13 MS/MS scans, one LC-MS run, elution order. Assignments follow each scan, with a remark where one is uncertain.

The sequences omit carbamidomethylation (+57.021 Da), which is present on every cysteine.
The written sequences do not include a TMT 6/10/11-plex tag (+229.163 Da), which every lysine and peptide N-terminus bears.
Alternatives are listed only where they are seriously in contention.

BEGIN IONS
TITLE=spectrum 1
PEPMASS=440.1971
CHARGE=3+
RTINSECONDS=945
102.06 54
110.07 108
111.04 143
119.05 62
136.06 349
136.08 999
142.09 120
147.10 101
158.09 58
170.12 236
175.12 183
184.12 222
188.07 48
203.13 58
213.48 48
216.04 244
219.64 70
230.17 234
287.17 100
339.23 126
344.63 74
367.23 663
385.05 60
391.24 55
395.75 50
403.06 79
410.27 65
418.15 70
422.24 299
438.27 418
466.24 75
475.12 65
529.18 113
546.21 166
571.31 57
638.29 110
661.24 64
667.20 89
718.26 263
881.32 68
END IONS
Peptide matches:
1. HAYGDQY[+79.9663]R (prob. 0.98)
Fragment assignments: 110.07 Imm-H | 136.08 Imm-Y | 158.09 y(1)-NH3 | 175.12 y(1) | 184.12 b(1)²⁺ | 216.04 Imm-Y(ph) | 219.64 b(2)²⁺ | 230.17 whole tag | 339.23 a(1) | 367.23 b(1) | 410.27 a(2) | 418.15 y(2) | 438.27 b(2) | 529.18 y(3)-NH3 | 546.21 y(3) | 661.24 y(4) | 718.26 y(5) | 881.32 y(6)

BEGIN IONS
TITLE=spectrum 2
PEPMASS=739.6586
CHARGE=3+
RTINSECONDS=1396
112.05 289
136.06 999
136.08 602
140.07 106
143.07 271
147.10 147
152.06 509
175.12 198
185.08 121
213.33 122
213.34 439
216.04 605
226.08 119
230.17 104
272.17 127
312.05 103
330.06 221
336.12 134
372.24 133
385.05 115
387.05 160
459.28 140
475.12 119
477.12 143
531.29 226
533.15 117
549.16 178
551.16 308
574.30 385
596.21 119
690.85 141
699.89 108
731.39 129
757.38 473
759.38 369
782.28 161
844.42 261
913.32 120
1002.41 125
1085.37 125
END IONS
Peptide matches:
1. AASDGQY[+79.9663]ENQSPEATSPR (prob. 0.99)
Fragment assignments: 136.08 Imm-Y | 175.12 y(1) | 216.04 Imm-Y(ph) | 230.17 whole tag | 272.17 y(2) | 372.24 b(2) | 459.28 b(3) | 531.29 y(5) | 574.30 b(4) | 731.39 a(6) | 757.38 y(7) | 759.38 b(6) | 844.42 y(8) | 1002.41 b(7)

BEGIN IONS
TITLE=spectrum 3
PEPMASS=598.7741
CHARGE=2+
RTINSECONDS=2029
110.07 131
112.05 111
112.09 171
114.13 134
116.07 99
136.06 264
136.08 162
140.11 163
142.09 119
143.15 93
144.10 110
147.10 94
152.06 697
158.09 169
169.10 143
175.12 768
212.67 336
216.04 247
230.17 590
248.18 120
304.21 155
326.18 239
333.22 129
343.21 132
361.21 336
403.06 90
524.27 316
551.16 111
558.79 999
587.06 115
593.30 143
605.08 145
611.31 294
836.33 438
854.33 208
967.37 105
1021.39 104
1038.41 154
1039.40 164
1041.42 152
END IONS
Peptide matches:
1. MYSY[+79.9663]PAR (prob. 0.99)
Fragment assignments: 112.09 Imm-R-NH3 | 136.08 Imm-Y | 158.09 y(1)-NH3 | 175.12 y(1) | 216.04 Imm-Y(ph) | 230.17 whole tag | 326.18 y(3)-NH3 | 333.22 a(1) | 343.21 y(3) | 361.21 b(1) | 524.27 b(2) | 593.30 b(3)-H2O | 611.31 b(3) | 836.33 y(6) | 854.33 b(4)

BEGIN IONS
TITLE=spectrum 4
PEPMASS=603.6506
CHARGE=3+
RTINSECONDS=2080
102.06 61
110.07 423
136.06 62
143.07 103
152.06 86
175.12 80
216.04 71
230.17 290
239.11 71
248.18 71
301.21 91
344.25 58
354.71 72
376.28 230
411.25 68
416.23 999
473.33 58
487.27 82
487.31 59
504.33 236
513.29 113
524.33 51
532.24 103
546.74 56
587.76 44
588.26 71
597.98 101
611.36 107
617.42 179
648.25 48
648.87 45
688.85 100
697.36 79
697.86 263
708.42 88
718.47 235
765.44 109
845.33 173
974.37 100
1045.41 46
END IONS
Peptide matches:
1. ADPPY[+79.9663]THTIQK (prob. 0.90)
2. ADPPYT[+79.9663]HTIQK (prob. 0.05)
These differ only in where the modification sits.
Fragment assignments (first sequence): 110.07 Imm-H | 216.04 Imm-Y(ph) | 230.17 whole tag | 239.11 int TH | 301.21 b(1) | 376.28 y(1) | 416.23 b(2) | 487.31 y(2)-NH3 | 504.33 y(2) | 513.29 b(3) | 587.76 b(8)-H2O²⁺ | 597.98 precursor-NH3³⁺ | 617.42 y(3) | 697.36 y(9)²⁺ | 718.47 y(4)

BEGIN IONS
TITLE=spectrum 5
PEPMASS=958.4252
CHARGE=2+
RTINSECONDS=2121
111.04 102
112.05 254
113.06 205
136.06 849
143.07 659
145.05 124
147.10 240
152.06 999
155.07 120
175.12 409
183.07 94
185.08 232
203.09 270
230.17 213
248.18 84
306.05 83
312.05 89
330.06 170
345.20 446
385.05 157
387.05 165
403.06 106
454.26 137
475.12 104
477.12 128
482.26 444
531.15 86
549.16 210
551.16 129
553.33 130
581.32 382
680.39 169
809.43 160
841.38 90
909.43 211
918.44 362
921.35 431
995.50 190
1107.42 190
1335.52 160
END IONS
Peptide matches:
1. DHVVEGEPYAGY[+79.9663]DR (prob. 0.55)
2. DHVVEGEPY[+79.9663]AGYDR (prob. 0.45)
These differ only in where the modification sits.
Fragment assignments (first sequence): 175.12 y(1) | 230.17 whole tag | 345.20 b(1) | 454.26 a(2) | 482.26 b(2) | 553.33 a(3) | 581.32 b(3) | 680.39 b(4) | 809.43 b(5) | 909.43 precursor-H3PO4²⁺ | 921.35 y(7) | 995.50 b(7) | 1107.42 y(9) | 1335.52 y(11)

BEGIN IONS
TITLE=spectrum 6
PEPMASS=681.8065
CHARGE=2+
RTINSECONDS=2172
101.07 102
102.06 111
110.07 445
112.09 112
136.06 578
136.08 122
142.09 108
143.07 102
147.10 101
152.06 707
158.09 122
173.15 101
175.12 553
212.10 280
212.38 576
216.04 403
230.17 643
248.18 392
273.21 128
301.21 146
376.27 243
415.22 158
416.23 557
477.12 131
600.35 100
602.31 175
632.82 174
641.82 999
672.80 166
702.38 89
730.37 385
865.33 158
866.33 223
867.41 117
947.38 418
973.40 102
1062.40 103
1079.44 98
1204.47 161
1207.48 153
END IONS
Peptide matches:
1. ADWQY[+79.9663]SQR (prob. 0.99)
Fragment assignments: 101.07 Imm-Q | 112.09 Imm-R-NH3 | 136.08 Imm-Y | 158.09 y(1)-NH3 | 175.12 y(1) | 216.04 Imm-Y(ph) | 230.17 whole tag | 273.21 a(1) | 301.21 b(1) | 416.23 b(2) | 602.31 b(3) | 632.82 precursor-H3PO4²⁺ | 672.80 precursor-H2O²⁺ | 702.38 a(4) | 730.37 b(4) | 947.38 y(6) | 973.40 b(5) | 1062.40 y(7)

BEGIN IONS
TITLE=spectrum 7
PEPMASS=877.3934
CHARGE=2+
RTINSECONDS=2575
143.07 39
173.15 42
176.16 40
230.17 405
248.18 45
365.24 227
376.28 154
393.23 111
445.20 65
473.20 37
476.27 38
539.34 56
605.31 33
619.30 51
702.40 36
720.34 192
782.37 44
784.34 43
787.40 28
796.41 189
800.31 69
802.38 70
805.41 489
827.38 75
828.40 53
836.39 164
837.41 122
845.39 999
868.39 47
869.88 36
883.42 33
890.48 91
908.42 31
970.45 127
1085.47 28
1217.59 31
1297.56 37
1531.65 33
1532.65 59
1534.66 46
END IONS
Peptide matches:
1. YM[+15.9949]EDSTY[+79.9663]YK (prob. 0.55)
2. YM[+15.9949]EDSTYY[+79.9663]K (prob. 0.45)
These differ only in where the modification sits.
Fragment assignments (first sequence): 230.17 whole tag | 365.24 a(1) | 376.28 y(1) | 393.23 b(1) | 476.27 b(2)-CH4SO | 539.34 y(2) | 605.31 b(3)-CH4SO | 720.34 b(4)-CH4SO | 782.37 y(3) | 784.34 b(4) | 828.40 precursor-H3PO4²⁺ | 845.39 precursor-CH4SO²⁺ | 868.39 precursor-H2O²⁺ | 883.42 y(4) | 908.42 b(6)-CH4SO | 970.45 y(5) | 1085.47 y(6) | 1297.56 y(8)-CH4SO

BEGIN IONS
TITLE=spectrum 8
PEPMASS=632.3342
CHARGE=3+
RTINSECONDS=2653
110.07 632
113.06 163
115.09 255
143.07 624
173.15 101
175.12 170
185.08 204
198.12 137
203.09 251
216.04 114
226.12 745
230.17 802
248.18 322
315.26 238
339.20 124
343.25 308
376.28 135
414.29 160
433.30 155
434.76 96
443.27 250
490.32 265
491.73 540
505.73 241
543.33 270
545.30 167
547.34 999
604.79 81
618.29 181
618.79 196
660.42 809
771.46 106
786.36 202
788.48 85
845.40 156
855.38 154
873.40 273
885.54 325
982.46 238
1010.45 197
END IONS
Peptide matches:
1. IAEY[+79.9663]SHPQLGGGK (prob. 0.99)
Fragment assignments: 110.07 Imm-H | 198.12 int PQ-CO | 216.04 Imm-Y(ph) | 226.12 int PQ | 230.17 whole tag | 315.26 a(1) | 339.20 int PQL | 343.25 b(1) | 376.28 y(1) | 414.29 b(2) | 433.30 y(2) | 434.76 y(7)-NH3²⁺ | 443.27 y(7)²⁺ | 490.32 y(3) | 505.73 b(6)²⁺ | 543.33 b(3) | 547.34 y(4) | 618.29 b(8)²⁺ | 618.79 b(8)²⁺ M+1 | 660.42 y(5) | 771.46 y(6)-NH3 | 786.36 b(4) | 788.48 y(6) | 845.40 a(5) | 855.38 b(5)-H2O | 873.40 b(5) | 885.54 y(7) | 982.46 a(6) | 1010.45 b(6)

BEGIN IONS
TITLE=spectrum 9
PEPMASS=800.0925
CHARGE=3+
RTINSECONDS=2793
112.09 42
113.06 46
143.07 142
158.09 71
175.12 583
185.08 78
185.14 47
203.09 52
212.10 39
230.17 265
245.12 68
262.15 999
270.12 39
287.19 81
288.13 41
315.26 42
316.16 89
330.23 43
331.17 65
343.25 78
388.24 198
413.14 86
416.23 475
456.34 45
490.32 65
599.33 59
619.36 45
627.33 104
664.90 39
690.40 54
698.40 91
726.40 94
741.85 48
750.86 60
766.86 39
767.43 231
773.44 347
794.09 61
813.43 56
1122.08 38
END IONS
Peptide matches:
1. LLGAEEKEY[+79.9663]HAEGGK (prob. 0.90)
Fragment assignments: 230.17 whole tag | 315.26 a(1) | 343.25 b(1) | 456.34 b(2) | 490.32 y(3) | 619.36 y(4) | 664.90 b(8)²⁺ | 690.40 y(5) | 767.43 precursor-H3PO4³⁺ | 794.09 precursor-H2O³⁺

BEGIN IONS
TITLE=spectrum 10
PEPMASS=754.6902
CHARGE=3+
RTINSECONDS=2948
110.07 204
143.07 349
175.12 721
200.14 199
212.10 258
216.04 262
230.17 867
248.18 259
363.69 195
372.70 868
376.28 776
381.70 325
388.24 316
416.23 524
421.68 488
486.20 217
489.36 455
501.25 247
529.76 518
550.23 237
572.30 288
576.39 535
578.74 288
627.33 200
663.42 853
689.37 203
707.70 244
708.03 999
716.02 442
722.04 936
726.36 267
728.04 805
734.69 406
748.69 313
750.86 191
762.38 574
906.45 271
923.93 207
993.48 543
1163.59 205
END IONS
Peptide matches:
1. RSSS[+79.9663]DEQGLSY[+79.9663]SSLK (prob. 0.50)
2. RSS[+79.9663]SDEQGLSY[+79.9663]SSLK (prob. 0.25)
3. RS[+79.9663]SSDEQGLSY[+79.9663]SSLK (prob. 0.20)
These differ only in where the modification sits.
Fragment assignments (first sequence): 216.04 Imm-Y(ph) | 230.17 whole tag | 372.70 b(5)-H3PO4²⁺ | 376.28 y(1) | 421.68 b(5)²⁺ | 486.20 b(6)²⁺ | 489.36 y(2) | 501.25 b(7)-H3PO4²⁺ | 529.76 b(8)-H3PO4²⁺ | 550.23 b(7)²⁺ | 576.39 y(3) | 578.74 b(8)²⁺ | 663.42 y(4) | 906.45 y(5) | 993.48 y(6) | 1163.59 y(8)

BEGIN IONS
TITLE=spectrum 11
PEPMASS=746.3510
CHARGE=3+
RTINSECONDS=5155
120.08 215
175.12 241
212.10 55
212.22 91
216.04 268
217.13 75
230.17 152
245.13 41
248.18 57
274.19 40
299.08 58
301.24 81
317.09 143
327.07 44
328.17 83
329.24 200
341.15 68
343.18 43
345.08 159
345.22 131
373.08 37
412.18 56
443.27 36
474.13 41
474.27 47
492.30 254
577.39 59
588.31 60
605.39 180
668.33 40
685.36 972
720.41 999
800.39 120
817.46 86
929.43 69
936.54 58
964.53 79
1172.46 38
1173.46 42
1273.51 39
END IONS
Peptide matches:
1. VYIDPFTY[+79.9663]EDPNEAVR (prob. 0.95)
Fragment assignments: 120.08 Imm-F | 175.12 y(1) | 212.10 int PN | 216.04 Imm-Y(ph) | 217.13 int PF-CO | 230.17 whole tag | 245.13 int PF | 274.19 y(2) | 301.24 a(1) | 317.09 int TY[+79.9663]-CO | 327.07 int TY[+79.9663]-H2O | 329.24 b(1) | 341.15 int PNE | 343.18 y(6)²⁺ | 345.08 int TY[+79.9663] | 345.22 y(3) | 373.08 int Y[+79.9663]E | 412.18 int PNEA | 474.13 int TY[+79.9663]E | 474.27 y(4) | 492.30 b(2) | 577.39 a(3) | 588.31 y(5) | 605.39 b(3) | 668.33 y(6)-NH3 | 685.36 y(6) | 720.41 b(4) | 800.39 y(7) | 817.46 b(5) | 929.43 y(8) | 936.54 a(6) | 964.53 b(6) | 1172.46 y(9) | 1173.46 y(9) M+1 | 1273.51 y(10)

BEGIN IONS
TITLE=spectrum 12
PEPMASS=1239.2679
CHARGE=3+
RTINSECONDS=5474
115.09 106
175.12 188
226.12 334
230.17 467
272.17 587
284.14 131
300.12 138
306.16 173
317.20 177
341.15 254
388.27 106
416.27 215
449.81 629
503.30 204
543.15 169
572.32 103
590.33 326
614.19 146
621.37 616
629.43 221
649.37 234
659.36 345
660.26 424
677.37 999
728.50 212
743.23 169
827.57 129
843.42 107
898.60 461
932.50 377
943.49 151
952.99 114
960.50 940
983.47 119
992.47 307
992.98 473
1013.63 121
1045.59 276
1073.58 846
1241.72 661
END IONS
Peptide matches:
1. SVSSSPWLPQDGFDPS[+79.9663]DYAEPMDAVVKPR (prob. 0.80)
2. SVSSSPWLPQDGFDPSDY[+79.9663]AEPMDAVVKPR (prob. 0.20)
These differ only in where the modification sits.
Fragment assignments (first sequence): 175.12 y(1) | 226.12 int PQ | 230.17 whole tag | 272.17 y(2) | 284.14 int PW | 317.20 b(1) | 341.15 int PQD | 388.27 a(2) | 416.27 b(2) | 449.81 y(6)²⁺ | 503.30 b(3) | 543.15 int PS[+79.9663]DY | 572.32 b(4)-H2O | 590.33 b(4) | 614.19 int PS[+79.9663]DYA | 621.37 y(9)²⁺ | 629.43 y(3) | 649.37 a(5) | 659.36 b(5)-H2O | 660.26 int PQDGFD | 677.37 b(5) | 728.50 y(4) | 743.23 int PS[+79.9663]DYAE | 827.57 y(5) | 898.60 y(6) | 932.50 a(7) | 943.49 y(15)-H3PO4²⁺ | 960.50 b(7) | 983.47 y(15)-H2O²⁺ | 992.47 y(15)²⁺ | 992.98 y(15)²⁺ M+1 | 1013.63 y(7) | 1045.59 a(8) | 1073.58 b(8) | 1241.72 y(9)

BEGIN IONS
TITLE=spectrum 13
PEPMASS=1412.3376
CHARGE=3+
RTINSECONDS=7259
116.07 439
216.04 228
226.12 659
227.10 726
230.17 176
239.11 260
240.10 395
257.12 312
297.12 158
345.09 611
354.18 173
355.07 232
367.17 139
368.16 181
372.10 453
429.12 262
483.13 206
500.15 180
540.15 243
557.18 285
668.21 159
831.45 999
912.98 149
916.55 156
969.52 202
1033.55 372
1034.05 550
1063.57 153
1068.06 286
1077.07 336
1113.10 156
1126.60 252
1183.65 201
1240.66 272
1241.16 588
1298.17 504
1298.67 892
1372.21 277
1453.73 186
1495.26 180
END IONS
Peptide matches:
1. EKAEERPTFDYLQSVLDDFYTATEGQY[+79.9663]QQQP (prob. 0.45)
2. EKAEERPTFDYLQSVLDDFY[+79.9663]TATEGQYQQQP (prob. 0.40)
3. anything else (prob. 0.15)
These differ only in where the modification sits.
Fragment assignments (first sequence): 116.07 y(1) | 216.04 Imm-Y(ph) | 226.12 y(2)-H2O | 227.10 y(2)-NH3 | 230.17 whole tag | 354.18 y(3)-H2O | 429.12 int GQY[+79.9663] | 500.15 int QY[+79.9663]Q | 557.18 int GQY[+79.9663]Q | 831.45 b(10)²⁺ | 912.98 b(11)²⁺ | 916.55 b(4) | 969.52 b(12)²⁺ | 1033.55 b(13)²⁺ | 1034.05 b(13)²⁺ M+1 | 1068.06 b(14)-H2O²⁺ | 1077.07 b(14)²⁺ | 1126.60 b(15)²⁺ | 1240.66 b(17)²⁺ | 1241.16 b(17)²⁺ M+1 | 1298.17 b(18)²⁺ | 1298.67 b(18)²⁺ M+1 | 1495.26 b(21)-NH3²⁺

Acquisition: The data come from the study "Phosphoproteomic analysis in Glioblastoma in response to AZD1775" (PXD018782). The sample was taken from Homo sapiens. Recorded for this sample: strain: patient-derived xenograft line GBM84; material: glioblastoma xenograft tumour tissue; health: glioblastoma; method: TMT10plex labelling. The sample was digested using trypsin. Fragmentation was done with HCD.